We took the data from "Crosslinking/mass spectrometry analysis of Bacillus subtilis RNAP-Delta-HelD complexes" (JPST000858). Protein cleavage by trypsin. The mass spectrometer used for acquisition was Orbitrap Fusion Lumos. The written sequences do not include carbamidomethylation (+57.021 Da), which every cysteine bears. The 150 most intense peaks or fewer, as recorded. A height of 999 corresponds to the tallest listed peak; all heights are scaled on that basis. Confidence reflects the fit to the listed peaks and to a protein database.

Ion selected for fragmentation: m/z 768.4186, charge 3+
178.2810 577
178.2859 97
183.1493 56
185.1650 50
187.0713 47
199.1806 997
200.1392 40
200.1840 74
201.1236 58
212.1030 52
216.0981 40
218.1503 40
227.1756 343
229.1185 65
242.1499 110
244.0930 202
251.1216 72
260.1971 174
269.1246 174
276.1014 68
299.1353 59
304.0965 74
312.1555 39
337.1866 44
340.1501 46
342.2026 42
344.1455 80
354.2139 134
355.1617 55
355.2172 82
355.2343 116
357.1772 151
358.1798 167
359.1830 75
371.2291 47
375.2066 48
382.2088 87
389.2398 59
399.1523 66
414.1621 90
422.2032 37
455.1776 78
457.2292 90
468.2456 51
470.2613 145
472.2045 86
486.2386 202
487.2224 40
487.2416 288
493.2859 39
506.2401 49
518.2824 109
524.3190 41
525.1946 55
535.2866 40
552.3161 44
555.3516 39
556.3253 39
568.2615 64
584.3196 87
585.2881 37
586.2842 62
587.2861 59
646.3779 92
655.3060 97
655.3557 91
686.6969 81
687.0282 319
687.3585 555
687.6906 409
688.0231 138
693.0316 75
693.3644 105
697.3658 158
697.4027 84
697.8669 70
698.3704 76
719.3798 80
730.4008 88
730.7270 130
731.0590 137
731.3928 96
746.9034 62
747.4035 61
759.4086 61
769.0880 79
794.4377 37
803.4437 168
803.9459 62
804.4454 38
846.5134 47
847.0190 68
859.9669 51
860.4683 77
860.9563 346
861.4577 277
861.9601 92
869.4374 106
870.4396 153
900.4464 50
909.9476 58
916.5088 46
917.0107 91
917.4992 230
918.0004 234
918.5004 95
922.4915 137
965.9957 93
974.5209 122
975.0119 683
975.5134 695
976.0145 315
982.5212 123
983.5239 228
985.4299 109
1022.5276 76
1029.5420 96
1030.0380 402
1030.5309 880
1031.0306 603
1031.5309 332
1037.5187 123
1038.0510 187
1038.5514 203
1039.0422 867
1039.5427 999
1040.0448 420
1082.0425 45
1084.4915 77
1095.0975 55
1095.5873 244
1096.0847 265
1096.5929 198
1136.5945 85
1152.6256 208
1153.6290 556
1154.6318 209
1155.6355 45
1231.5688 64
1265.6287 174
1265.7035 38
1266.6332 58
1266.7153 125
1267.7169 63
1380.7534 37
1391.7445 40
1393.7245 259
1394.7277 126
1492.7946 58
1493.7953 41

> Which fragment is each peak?
a2 (199.1806); a2 M+1 (200.1840); b2 (227.1756); y2 (260.1971); int IDL (342.2026); int DID (344.1455); b3 (355.2343); int LQD (357.1772); y3-H2O (371.2291); y3 (389.2398); int DIDL (457.2292); b4 (470.2613); int QDID (472.2045); y4 (518.2824); y5 (646.3779); y17+++ (693.0316); y17+++ M+1 (693.3644); y18+++ (730.7270); y18+++ M+1 (731.0590); y18+++ M+2 (731.3928); y12++ (746.9034); y12++ M+1 (747.4035); b7-NH3 (794.4377); y13++ (803.4437); y13++ M+1 (803.9459); y13++ M+2 (804.4454); y14++ (860.9563); y14++ M+1 (861.4577); y14++ M+2 (861.9601); y15++ (917.4992); y15++ M+1 (918.0004); y15++ M+2 (918.5004); y16++ (975.0119); y16++ M+1 (975.5134); y16++ M+2 (976.0145); b17++ (1022.5276); y17-H2O++ (1030.0380); y17-NH3++ (1030.5309); y17-NH3++ M+1 (1031.0306); y17-NH3++ M+2 (1031.5309); y17++ (1039.0422); y17++ M+1 (1039.5427); y17++ M+2 (1040.0448); y18++ (1095.5873); y18++ M+1 (1096.0847); y18++ M+2 (1096.5929); y12 (1492.7946); y12 M+1 (1493.7953)

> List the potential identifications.
LLQDIDLDKEVDFLKEELK (confidence 99%)